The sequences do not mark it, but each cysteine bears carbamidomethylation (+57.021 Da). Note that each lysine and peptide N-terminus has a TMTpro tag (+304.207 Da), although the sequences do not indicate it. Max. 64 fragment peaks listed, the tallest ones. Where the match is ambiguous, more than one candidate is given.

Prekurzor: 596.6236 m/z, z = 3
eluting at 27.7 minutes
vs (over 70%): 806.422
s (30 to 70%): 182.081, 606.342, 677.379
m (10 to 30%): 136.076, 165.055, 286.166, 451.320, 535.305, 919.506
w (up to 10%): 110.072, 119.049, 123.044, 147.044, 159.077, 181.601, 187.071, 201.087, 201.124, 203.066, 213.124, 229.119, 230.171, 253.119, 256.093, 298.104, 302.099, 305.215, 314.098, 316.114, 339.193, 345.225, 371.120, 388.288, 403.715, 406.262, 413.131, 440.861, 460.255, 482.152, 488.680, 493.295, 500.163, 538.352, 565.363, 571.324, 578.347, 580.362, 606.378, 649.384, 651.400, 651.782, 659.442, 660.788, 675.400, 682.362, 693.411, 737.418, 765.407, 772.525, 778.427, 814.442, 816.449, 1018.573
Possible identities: {"TEAAEIVEGEDSAY": 0.99}
Modified residues: only the fixed ones
Elemental formula: C70[13C]7H119N15[15N]2O31
Theoretical neutral mass: 1786.8433 Da
Explained intensity: 63%
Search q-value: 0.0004
Source protein: Filamin-C (Flnc, Q8VHX6)
Location: 2262-2275
Organism: Mus musculus
Observed mass: 1786.849 Da
Peptide ends: one end was not made by the enzyme
Peak assignments: [(136.076, "immonium Y"), (159.077, "int. SA"), (182.081, "y1"), (187.071, "int. EG"), (201.087, "int. EA"), (201.124, "int. VE-CO"), (203.066, "int. DS"), (229.119, "int. VE"), (253.119, "y2"), (298.104, "int. EGE-H2O"), (302.099, "int. GED"), (305.215, "tag ion"), (316.114, "int. EGE"), (406.262, "b1"), (535.305, "b2"), (578.347, "a3"), (606.342, "b3"), (649.384, "a4"), (677.379, "b4"), (778.427, "a5"), (806.422, "b5"), (919.506, "b6"), (1018.573, "b7")]

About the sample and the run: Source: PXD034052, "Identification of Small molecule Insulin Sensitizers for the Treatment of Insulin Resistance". Sample species: Mus musculus. Proteins were cut into peptides with trypsin. Instrument: Orbitrap Eclipse; fragmentation: HCD.